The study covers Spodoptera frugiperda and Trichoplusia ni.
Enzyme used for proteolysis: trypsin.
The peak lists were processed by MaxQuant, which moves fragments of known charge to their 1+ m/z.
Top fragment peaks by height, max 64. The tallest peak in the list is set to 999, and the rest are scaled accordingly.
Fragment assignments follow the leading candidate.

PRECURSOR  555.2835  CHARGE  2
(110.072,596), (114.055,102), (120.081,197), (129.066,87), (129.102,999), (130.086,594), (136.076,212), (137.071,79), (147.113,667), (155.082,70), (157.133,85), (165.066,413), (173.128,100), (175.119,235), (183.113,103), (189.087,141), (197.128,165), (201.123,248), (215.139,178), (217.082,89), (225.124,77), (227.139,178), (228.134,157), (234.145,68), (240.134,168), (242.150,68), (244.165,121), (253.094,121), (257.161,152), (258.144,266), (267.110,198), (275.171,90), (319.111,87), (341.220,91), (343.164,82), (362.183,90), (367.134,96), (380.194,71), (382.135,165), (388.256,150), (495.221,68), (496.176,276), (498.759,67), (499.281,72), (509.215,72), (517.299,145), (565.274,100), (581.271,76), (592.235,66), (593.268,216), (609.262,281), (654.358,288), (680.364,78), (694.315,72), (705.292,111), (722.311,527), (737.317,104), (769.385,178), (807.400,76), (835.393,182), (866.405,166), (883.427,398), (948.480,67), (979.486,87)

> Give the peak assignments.
147.113 is y1 | 275.171 is y2 | 388.256 is y3 | 517.299 is y4 | 654.358 is y5 | 769.385 is y6 | 883.427 is y7 | 498.759 is y8²⁺ | 114.055 is b1 | 227.139 is b2 | 593.268 is b5 | 722.311 is b6 | 835.393 is b7 | 129.102 is y1-H2O | 130.086 is y1-NH3 | 257.161 is y2-H2O | 258.144 is y2-NH3 | 866.405 is y7-NH3 | 979.486 is y8-NH3 | 565.274 is a5 | 694.315 is a6 | 807.400 is a7 | 228.134 is int LN | 242.150 is int LQ | 253.094 is int DH | 267.110 is int HE | 343.164 is int LND | 362.183 is int HEL-H2O | 367.134 is int NDH | 380.194 is int HEL | 382.135 is int DHE | 495.221 is int DHEL | 496.176 is int NDHE | 110.072 is H immonium

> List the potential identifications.
1. [+42.0106]-ALNDHELQK | 99%

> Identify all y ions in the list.
y1, y2, y3, y4, y5, y6, y7 and y8.

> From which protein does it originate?
Nuclear RNA export factor 2 (LOC118278151, A0A2H1X0L0, Spodoptera frugiperda), residues 2 to 10.

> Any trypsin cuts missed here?
Missed cleavages: none.

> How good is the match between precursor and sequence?
Since the calculated m/z is 555.2829, the error works out to +1.0 ppm.